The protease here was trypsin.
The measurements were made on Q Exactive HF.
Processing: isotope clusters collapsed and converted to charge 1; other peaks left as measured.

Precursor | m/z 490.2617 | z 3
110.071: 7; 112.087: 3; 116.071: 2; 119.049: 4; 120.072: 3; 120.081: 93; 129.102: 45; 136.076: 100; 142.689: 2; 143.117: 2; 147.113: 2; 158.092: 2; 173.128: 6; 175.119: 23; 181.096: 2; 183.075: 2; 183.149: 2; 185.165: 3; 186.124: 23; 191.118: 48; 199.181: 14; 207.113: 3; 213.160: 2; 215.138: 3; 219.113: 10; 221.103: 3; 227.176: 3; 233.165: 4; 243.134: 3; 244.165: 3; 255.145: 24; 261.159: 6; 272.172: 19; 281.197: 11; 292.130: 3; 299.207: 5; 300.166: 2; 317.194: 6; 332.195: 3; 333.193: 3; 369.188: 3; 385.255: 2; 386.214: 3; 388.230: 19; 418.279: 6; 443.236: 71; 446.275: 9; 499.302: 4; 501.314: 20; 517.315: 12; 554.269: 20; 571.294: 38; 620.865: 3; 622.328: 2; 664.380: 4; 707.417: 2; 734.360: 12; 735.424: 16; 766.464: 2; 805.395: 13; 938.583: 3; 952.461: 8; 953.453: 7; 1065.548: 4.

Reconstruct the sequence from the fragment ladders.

From precursor m/z 490.2617 and charge 3+, the neutral mass comes to 1467.763 Da.

y-ion series, C-terminus onward, starting at 19.018 (water plus a proton):
y1 175.119: +156.101 = R
y2 272.172: +97.053 = P
y3 386.214: +114.042 = N
y4 443.236: +57.022 = G
y5 571.294: +128.058 = Q
y6 734.360: +163.066 = Y
y7 805.395: +71.035 = A
y8 952.461: +147.066 = F
y9 1065.548: +113.087 = L/I
Mass difference, last y ion to MH+: 403.22 = an unassigned stretch

With a proton (1.007) as the starting point, the b ladder from the N-terminus reads:
b2 219.113: +218.106 = a gap that could be A + F
b ion 517.315: +298.202 = an unassigned stretch
b ion 664.380: +147.065 = F
b ion 735.424: +71.044 = A

Given the precursor mass, the b ion at 219.113 and the y ion at 1065.548 break bonds that are 185.12 apart: a gap that could be G + K

What the steps support is [gap 218.106][gap 185.12]LFAYQGNPR; they leave the rest open. L = Leu or Ile.

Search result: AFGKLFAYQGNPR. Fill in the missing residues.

AF accounts for the 218.106 gap (calc. 218.106).
GK accounts for the 185.12 gap (calc. 185.116).
Calculated mass 1467.762 Da; observed 1467.763 Da.

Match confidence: very high
Peak assignments: 112.09 is imm. R-NH3; 120.08 is imm. F; 136.08 is imm. Y; 158.09 is y(1)-NH3; 175.12 is y(1); 186.12 is internal GK; 191.12 is a(2); 219.11 is b(2); 233.17 is internal LF-CO; 255.15 is y(2)-NH3; 261.16 is internal LF; 272.17 is y(2); 292.13 is internal YQ; 299.21 is internal GKL; 332.20 is internal LFA; 333.19 is internal FGK; 369.19 is y(3)-NH3; 386.21 is y(3); 443.24 is y(4); 446.28 is internal FGKL; 499.30 is b(5)-H2O; 517.32 is b(5); 554.27 is y(5)-NH3; 571.29 is y(5); 664.38 is b(6); 734.36 is y(6); 735.42 is b(7); 805.40 is y(7); 952.46 is y(8); 1065.55 is y(9)